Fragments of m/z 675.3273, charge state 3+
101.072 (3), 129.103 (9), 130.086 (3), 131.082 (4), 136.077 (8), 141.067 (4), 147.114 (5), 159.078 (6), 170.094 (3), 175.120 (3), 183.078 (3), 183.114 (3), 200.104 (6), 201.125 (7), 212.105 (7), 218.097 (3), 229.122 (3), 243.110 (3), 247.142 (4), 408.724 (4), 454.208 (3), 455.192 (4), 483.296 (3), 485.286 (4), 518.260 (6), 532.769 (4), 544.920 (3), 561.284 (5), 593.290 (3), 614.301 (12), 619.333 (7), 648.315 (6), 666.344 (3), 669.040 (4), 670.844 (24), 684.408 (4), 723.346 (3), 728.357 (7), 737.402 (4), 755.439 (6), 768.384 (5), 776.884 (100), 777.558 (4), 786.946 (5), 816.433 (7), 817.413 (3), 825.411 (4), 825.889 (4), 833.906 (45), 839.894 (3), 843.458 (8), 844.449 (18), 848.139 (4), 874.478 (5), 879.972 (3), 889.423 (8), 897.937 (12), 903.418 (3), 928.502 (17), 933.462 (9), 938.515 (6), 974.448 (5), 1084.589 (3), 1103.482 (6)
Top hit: GTAQNPDIYFQGREASNR - 99%
PTMs: none | Precursor mass error: +4.6 ppm | Explained intensity: 57% | Taxon: Acididesulfobacillus acetoxydans | Measured neutral mass: 2022.960 Da | Stretches of unproven order: G1-T2, F10-N17
Peaks accounted for: 101.072 (Imm-Q) | 131.082 (a2) | 136.077 (Imm-Y) | 141.067 (b2-H2O) | 159.078 (b2) | 175.120 (y1) | 200.104 (int(AQ)) | 201.125 (int(DI-CO)) | 212.105 (b3-H2O) | 229.122 (int(DI)) | 243.110 (int(QN)) | 454.208 (b5-H2O) | 455.192 (b5-NH3) | 532.769 (y9++) | 614.301 (y10++) | 670.844 (y11++) | 728.357 (y12++) | 776.884 (y13++) | 833.906 (y14++) | 889.423 (y15-NH3++) | 897.937 (y15++) | 933.462 (y16++)

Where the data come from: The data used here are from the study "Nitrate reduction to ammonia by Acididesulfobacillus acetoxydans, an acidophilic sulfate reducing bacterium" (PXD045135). The sample was sourced from Acididesulfobacillus acetoxydans. The sample: strain: DSM 29876; material: cells; medium: anoxic basal medium with glycerol and yeast extract; time: mid-exponential phase; treatment: sulfate as electron acceptor (20 mM sulfate). Digest: trypsin. Which instrument and fragmentation? Orbitrap Exploris 480 and HCD.